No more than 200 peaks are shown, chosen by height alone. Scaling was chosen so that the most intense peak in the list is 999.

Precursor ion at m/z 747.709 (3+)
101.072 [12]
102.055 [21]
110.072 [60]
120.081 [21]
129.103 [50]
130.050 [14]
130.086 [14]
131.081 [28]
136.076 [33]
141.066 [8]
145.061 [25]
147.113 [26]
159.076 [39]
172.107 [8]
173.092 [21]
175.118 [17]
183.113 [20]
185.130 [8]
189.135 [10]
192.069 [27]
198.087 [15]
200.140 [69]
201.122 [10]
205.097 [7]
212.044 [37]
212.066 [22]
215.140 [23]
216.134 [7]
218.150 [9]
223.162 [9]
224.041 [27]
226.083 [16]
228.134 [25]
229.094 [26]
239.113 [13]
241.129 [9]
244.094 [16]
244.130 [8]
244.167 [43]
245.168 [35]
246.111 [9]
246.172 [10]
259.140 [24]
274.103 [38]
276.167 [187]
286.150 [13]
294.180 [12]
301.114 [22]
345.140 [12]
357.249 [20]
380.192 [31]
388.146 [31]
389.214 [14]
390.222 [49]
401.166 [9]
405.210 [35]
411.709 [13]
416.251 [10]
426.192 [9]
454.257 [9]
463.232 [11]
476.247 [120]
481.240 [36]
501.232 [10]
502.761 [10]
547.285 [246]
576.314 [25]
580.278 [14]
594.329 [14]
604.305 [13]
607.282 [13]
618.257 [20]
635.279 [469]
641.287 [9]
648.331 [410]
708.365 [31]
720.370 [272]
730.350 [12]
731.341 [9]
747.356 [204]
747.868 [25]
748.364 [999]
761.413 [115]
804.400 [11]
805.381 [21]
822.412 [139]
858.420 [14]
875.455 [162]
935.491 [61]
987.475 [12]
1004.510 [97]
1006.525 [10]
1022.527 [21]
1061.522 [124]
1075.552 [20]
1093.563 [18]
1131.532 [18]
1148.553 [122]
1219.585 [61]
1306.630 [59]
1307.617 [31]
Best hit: LEHTINNLSASGENLTAAESR[+14.0157]
Match confidence: 0.85
Alternative assignments: something else 0.15
Monoisotopic mass: 2240.1033 Da | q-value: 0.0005 | From protein: Flagellin (hag, P02968) | Position in protein: 242-262 | Organism: Bacillus subtilis | Observed mass: 2240.105 Da | Residues whose order the peaks leave open: L1-H3
Assigned peaks: [(102.055, "E immonium"), (110.072, "H immonium"), (131.081, "internal SA-CO"), (141.066, "internal SA-H2O"), (145.061, "internal SG"), (159.076, "internal SA"), (172.107, "y1-NH3"), (173.092, "internal TA"), (183.113, "internal LS-H2O"), (189.135, "y1"), (200.140, "internal IN-CO"), (201.122, "internal LS"), (215.140, "a2"), (226.083, "internal EN-H2O"), (228.134, "internal IN"), (229.094, "internal NN"), (239.113, "internal HT"), (244.094, "internal EN"), (244.130, "internal TAA"), (246.111, "internal SAS"), (259.140, "y2-NH3"), (274.103, "internal SGE"), (276.167, "y2"), (301.114, "internal GEN"), (345.140, "internal ASGE"), (380.192, "b3"), (388.146, "internal SGEN"), (405.210, "y3"), (411.709, "b7++"), (463.232, "b4-H2O"), (476.247, "y4"), (481.240, "b4"), (502.761, "y9++"), (547.285, "y5"), (576.314, "b5-H2O"), (594.329, "b5"), (648.331, "y6"), (708.365, "b6"), (761.413, "y7"), (804.400, "b7-H2O"), (805.381, "b7-NH3"), (822.412, "b7"), (875.455, "y8"), (935.491, "b8"), (987.475, "y9-NH3"), (1004.510, "y9"), (1022.527, "b9"), (1061.522, "y10"), (1075.552, "b10-H2O"), (1093.563, "b10"), (1131.532, "y11-NH3"), (1148.553, "y11"), (1219.585, "y12"), (1306.630, "y13")]

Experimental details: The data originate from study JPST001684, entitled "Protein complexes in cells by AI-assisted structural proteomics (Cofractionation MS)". The sample was taken from Bacillus subtilis subsp. subtilis str. 168. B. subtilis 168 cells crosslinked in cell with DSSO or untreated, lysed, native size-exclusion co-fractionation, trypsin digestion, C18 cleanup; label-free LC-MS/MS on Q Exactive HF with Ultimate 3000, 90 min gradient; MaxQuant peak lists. Sample conditions: strain: 168. enzyme=trypsin.